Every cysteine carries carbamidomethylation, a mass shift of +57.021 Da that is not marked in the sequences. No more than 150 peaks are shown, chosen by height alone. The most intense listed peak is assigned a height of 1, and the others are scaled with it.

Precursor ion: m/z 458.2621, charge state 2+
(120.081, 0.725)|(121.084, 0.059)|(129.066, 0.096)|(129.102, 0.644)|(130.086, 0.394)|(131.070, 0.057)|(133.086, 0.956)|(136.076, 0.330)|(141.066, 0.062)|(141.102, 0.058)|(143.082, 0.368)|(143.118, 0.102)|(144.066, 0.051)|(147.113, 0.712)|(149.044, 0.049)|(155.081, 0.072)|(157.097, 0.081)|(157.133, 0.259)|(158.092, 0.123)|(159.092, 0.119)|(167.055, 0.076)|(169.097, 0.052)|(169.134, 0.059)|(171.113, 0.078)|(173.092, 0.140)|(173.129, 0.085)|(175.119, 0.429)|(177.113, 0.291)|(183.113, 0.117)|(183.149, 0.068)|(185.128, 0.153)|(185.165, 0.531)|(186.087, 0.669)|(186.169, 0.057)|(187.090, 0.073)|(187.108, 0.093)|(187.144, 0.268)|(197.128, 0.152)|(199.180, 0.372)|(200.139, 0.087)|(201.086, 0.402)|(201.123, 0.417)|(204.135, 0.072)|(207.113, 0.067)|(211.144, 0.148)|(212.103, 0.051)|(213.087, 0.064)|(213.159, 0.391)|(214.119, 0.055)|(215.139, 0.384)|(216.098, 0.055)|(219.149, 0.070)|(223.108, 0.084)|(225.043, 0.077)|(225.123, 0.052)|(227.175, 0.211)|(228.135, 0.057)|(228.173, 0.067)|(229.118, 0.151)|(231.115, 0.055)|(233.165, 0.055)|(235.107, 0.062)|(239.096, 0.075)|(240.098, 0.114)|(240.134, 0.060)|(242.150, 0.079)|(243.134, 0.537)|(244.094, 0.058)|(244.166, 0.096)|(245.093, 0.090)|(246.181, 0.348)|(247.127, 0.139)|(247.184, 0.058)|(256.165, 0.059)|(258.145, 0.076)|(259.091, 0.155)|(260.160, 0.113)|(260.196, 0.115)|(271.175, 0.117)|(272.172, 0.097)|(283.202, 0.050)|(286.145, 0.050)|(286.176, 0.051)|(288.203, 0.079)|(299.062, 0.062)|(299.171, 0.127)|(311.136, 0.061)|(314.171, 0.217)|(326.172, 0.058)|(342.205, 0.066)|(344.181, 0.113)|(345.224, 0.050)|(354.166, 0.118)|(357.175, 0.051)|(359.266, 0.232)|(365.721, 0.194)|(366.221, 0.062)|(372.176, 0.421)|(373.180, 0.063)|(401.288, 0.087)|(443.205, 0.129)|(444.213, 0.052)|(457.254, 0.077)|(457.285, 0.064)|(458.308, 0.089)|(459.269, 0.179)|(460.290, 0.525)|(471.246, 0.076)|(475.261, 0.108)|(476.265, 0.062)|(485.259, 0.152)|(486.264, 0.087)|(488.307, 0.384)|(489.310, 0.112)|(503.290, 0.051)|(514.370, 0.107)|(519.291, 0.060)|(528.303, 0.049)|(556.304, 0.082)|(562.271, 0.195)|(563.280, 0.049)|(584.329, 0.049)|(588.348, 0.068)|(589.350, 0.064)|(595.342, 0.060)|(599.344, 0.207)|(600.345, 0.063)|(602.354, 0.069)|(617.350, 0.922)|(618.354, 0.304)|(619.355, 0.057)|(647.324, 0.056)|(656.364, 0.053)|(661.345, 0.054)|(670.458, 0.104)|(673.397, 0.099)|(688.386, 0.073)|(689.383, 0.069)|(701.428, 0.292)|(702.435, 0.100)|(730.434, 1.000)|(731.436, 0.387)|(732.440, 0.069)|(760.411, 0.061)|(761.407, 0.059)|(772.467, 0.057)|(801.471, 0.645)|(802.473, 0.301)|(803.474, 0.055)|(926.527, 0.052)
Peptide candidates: {"(+43.01)-AALEELVK": "90%"}
Formula: C40H70N10O14
Explained intensity: 38%
Bonds covered: 7 of 7
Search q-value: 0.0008
Source protein: Histidine--tRNA ligase, cytoplasmic (HARS1, P12081)
Position in protein: 5-12
What each peak is: 129.102 = y1-H2O+, 130.086 = y1-NH3+, 147.113 = y1+, 158.092 = a2+, 186.087 = b2+, 187.090 = b2+ isotope, 246.181 = y2+, 247.184 = y2+ isotope, 271.175 = a3+, 299.171 = b3+, 314.171 = internal ALE, 354.166 = internal LEE-H2O, 359.266 = y3+, 365.721 = y6++, 366.221 = y6++ isotope, 372.176 = internal LEE, 373.180 = internal LEE isotope, 471.246 = internal EELV, 485.259 = internal LEEL, 486.264 = internal LEEL isotope, 488.307 = y4+, 489.310 = y4+ isotope, 599.344 = y5-H2O+, 600.345 = y5-H2O+ isotope, 617.350 = y5+, 618.354 = y5+ isotope, 619.355 = y5+ 2nd isotope, 730.434 = y6+, 731.436 = y6+ isotope, 732.440 = y6+ 2nd isotope, 801.471 = y7+, 802.473 = y7+ isotope, 803.474 = y7+ 2nd isotope

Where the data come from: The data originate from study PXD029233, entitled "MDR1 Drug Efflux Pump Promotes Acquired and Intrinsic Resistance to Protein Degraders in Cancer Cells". Sample source (organism): Homo sapiens. Recorded for this sample: strain: SUM159; material: cancer cells; resistance: MZ1-resistant; extract: total proteome. The digesting enzyme was trypsin. Ions fragmented via HCD.